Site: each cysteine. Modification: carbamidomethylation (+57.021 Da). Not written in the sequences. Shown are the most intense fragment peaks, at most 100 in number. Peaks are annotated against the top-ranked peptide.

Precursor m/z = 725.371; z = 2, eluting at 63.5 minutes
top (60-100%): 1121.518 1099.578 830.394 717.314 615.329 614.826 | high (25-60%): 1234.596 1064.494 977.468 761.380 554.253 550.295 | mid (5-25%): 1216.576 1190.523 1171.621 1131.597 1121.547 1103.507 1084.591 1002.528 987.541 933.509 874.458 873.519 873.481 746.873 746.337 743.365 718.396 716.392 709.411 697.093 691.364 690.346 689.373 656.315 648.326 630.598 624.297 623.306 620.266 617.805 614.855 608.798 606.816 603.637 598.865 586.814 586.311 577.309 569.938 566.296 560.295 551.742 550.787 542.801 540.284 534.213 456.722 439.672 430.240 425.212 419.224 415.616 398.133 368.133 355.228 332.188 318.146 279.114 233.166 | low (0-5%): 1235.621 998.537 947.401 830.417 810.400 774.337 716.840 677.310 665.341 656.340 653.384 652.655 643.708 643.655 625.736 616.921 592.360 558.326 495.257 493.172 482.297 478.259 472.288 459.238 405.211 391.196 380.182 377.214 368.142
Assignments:
ion	m/z
y4	478.259
y6	690.346
y7	761.380
y8	874.458
y9	987.541
y10	1084.591
y10^2	542.801
y11	1171.621
y11^2	586.311
b2	279.114
b6	689.373
b11	1190.523
y7-H2O	743.365
y11-H2O^2	577.309
Best match: FMSPLLAPDSMLK
Conf.: 0.90
Also possible: n/a
Modified residues: none | Calculated mass: 1448.7407 Da | Measured neutral mass: 1448.727 Da | Termini: one end was not made by the enzyme | Order taken from the database: F1-M2, P8-D9, S10-M11, L12-K13

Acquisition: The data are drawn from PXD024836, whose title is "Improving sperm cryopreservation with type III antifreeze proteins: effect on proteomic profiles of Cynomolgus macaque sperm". Sample details: organism: Macaca fascicularis; material: sperm. The digestion used trypsin. Data were collected on timsTOF Pro.